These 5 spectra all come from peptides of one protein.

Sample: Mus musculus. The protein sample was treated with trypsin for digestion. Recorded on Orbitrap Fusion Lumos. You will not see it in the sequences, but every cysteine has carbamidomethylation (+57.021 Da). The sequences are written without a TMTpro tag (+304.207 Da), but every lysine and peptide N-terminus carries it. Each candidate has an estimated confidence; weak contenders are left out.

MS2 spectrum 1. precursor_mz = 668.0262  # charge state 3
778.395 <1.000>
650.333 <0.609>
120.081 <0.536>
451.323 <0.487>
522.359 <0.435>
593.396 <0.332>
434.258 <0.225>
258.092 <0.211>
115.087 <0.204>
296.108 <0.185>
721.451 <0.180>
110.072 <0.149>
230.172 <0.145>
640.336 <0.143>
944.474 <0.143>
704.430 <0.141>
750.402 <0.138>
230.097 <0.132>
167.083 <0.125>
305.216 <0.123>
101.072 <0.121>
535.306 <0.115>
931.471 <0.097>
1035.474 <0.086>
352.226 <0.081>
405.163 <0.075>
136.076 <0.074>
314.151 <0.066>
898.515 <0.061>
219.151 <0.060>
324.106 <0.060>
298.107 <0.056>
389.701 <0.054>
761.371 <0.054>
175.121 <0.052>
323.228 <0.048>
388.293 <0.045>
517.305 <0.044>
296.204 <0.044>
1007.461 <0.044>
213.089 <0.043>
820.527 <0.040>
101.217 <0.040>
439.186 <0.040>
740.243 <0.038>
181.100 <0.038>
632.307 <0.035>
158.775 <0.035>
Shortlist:
1) ETDQPCFVQAAK - 99%
Assigned peaks: immonium Q (101.07) | immonium F (120.08) | internal PC-CO (230.10) | internal PC (258.09) | cleaved tag (305.22) | internal PCF (405.16) | b1 (434.26) | y1 (451.32) | y2 (522.36) | b2 (535.31) | y3 (593.40) | b3 (650.33) | y4-NH3 (704.43) | y4 (721.45) | a4 (750.40) | b4-NH3 (761.37) | b4 (778.40) | y5 (820.53) | b6 (1035.47)

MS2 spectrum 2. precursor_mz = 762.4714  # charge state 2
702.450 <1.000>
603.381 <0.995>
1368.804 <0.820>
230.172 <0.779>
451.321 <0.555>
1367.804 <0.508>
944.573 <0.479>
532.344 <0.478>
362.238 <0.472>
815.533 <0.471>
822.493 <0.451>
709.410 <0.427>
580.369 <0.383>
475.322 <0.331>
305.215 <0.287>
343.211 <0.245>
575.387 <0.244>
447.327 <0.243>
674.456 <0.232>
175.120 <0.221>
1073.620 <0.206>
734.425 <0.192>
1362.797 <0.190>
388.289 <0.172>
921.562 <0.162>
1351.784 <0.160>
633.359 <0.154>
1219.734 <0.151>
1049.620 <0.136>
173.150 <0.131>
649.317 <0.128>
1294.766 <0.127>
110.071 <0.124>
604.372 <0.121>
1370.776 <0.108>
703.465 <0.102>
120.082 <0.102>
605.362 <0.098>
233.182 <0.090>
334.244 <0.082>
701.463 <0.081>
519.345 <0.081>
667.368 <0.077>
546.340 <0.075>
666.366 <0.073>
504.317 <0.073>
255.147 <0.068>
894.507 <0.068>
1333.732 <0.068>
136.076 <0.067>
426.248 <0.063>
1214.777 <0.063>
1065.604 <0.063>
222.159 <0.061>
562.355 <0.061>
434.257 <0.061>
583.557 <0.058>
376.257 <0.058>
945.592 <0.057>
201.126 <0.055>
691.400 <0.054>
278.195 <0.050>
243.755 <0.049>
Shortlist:
1) GLGAVLEEK - 99%
Assigned peaks: cleaved tag (305.22) | a1 (334.24) | b1 (362.24) | a2 (447.33) | y1 (451.32) | b2 (475.32) | b3 (532.34) | y2-H2O (562.36) | a4 (575.39) | y2 (580.37) | b4 (603.38) | a5 (674.46) | y3-H2O (691.40) | b5 (702.45) | y3 (709.41) | b6 (815.53) | y4 (822.49) | y5 (921.56) | b7 (944.57) | y7 (1049.62) | b8 (1073.62)

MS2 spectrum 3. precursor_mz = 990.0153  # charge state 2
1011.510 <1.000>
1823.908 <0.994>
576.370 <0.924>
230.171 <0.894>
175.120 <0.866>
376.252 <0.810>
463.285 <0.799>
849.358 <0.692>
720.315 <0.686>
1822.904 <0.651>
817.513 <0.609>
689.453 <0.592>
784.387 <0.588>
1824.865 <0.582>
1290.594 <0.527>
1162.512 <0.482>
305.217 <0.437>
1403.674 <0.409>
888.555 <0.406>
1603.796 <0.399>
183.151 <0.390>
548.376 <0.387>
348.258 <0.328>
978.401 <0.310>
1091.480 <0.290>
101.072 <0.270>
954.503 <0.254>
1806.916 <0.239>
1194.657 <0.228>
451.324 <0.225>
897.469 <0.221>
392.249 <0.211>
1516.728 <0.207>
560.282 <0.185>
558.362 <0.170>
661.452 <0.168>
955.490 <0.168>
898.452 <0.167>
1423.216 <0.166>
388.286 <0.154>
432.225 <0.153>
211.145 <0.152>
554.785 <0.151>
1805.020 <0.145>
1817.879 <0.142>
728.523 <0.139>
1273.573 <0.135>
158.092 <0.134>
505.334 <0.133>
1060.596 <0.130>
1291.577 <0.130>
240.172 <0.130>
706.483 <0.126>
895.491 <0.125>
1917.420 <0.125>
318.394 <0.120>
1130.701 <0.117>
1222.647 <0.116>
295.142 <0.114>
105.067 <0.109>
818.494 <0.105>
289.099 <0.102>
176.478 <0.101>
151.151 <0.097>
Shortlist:
1) ASLLQAIEECQQER - 99%
Assigned peaks: immonium Q (101.07) | y1-NH3 (158.09) | y1 (175.12) | internal CQ (289.10) | cleaved tag (305.22) | a1 (348.26) | b1 (376.25) | y3 (432.23) | b2 (463.29) | a3 (548.38) | b3-H2O (558.36) | y4 (560.28) | b3 (576.37) | b4 (689.45) | y5 (720.32) | b5 (817.51) | y6 (849.36) | b6 (888.56) | y7 (978.40) | y8 (1091.48) | b8 (1130.70) | y9 (1162.51) | y10-NH3 (1273.57) | y10 (1290.59) | y11 (1403.67) | y12 (1516.73) | y13 (1603.80)

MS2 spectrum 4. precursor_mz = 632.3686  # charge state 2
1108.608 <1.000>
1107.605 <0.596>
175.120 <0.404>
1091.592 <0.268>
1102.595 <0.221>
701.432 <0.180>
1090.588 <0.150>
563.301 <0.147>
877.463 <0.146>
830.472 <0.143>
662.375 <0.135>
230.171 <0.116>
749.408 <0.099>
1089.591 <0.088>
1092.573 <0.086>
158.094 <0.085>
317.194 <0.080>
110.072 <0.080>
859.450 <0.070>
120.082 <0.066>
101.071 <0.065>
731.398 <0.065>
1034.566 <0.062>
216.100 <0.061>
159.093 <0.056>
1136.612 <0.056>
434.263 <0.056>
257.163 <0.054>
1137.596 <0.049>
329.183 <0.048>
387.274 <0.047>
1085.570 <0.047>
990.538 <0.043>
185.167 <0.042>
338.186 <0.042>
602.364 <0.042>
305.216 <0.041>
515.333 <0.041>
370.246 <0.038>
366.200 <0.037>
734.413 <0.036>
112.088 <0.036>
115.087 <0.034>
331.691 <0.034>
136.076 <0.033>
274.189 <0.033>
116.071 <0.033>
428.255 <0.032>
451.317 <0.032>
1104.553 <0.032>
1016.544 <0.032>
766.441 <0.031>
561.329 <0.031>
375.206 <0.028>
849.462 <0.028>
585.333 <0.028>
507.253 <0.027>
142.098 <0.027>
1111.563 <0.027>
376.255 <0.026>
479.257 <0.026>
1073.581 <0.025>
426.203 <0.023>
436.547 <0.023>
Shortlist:
1) EEVSQLVR - 99%
Assigned peaks: immonium Q (101.07) | immonium R-NH3 (112.09) | y1-NH3 (158.09) | y1 (175.12) | y2-NH3 (257.16) | y2 (274.19) | cleaved tag (305.22) | internal SQL (329.18) | y3-NH3 (370.25) | y3 (387.27) | internal VSQL (428.26) | b1 (434.26) | y4 (515.33) | b2 (563.30) | y5-NH3 (585.33) | y5 (602.36) | b3 (662.38) | y6 (701.43) | b4-H2O (731.40) | b4 (749.41) | y7 (830.47) | a5 (849.46) | b5-H2O (859.45) | b5 (877.46) | b6 (990.54)

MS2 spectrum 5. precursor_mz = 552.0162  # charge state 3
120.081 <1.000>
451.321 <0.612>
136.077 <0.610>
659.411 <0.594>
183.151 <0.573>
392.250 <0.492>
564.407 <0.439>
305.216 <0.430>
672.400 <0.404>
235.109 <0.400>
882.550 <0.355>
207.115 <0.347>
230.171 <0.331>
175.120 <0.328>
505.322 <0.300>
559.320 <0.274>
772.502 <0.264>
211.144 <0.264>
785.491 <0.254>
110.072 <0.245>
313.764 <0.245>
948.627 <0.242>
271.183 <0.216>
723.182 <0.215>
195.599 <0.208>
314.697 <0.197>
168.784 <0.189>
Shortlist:
1) SIPGLPLLLAAER - 99%
Assigned peaks: y1 (175.12) | cleaved tag (305.22) | b1 (392.25) | b2 (505.32) | y5 (559.32) | b4 (659.41) | y6 (672.40) | b5 (772.50) | y7 (785.49) | y8 (882.55)

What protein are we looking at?
Tripartite motif-containing protein 46 (Trim46, Q7TNM2).

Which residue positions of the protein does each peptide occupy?
EEVSQLVR (311-318), GLGAVLEEK (319-327), ASLLQAIEECQQER (329-342), ETDQPCFVQAAK (372-383), SIPGLPLLLAAER (557-569).

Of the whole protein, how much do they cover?
Covered residues: 56/759 (7%).